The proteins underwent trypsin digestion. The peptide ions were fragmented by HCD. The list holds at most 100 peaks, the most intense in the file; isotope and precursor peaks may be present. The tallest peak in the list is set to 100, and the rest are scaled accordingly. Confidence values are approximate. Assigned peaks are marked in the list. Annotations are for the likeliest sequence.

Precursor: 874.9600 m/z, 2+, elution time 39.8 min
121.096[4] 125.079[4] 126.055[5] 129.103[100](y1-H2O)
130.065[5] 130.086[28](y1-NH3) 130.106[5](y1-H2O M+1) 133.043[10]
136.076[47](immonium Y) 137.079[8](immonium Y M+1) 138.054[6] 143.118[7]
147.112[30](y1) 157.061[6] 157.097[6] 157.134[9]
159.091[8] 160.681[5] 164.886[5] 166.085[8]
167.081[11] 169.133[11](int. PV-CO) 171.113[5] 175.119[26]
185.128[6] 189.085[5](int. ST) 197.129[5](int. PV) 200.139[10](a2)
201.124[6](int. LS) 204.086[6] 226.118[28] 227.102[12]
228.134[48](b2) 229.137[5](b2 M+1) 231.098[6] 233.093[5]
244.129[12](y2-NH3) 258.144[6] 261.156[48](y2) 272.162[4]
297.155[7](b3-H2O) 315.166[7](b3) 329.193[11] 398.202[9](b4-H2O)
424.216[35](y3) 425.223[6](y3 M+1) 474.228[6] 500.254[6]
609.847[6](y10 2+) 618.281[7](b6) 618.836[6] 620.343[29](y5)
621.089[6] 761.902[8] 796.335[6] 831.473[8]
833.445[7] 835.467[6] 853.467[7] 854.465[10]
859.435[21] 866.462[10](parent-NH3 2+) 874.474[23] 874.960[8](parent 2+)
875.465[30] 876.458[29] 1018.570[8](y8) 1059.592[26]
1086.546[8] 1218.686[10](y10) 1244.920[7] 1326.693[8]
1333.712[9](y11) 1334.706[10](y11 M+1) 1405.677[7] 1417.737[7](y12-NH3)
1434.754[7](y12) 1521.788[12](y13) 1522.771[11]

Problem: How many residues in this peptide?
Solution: A total of 15 residues.

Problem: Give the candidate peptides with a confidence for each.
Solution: [+43.0058]-ALSTDSIERLPVYNK, 99%

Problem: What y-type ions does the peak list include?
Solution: y1, y2, y3, y5, y8, y10, y11, y12 and y13.

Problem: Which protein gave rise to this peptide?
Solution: [Pyruvate dehydrogenase (acetyl-transferring)] kinase isozyme 1, mitochondrial (PDK1, Q15118), residues 391 to 405.